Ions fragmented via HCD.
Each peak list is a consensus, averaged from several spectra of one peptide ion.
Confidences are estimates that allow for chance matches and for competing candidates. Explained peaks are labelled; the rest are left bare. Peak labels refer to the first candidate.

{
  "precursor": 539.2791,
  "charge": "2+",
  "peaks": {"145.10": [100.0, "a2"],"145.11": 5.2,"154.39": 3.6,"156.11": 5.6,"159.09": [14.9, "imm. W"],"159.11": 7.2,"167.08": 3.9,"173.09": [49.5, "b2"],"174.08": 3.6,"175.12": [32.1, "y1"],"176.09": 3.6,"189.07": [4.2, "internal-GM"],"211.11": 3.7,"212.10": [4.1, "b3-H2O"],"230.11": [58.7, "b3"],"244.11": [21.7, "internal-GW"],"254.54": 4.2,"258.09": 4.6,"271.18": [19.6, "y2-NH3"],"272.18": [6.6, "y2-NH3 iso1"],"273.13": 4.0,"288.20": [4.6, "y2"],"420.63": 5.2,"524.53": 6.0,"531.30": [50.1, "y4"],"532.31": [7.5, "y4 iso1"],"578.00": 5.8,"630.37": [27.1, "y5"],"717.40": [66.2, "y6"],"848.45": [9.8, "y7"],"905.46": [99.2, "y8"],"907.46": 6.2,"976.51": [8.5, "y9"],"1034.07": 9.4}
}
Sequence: TAGMSVGWIR [99%]
Elemental formula: C47H76N14O13S | Explained intensity: 88%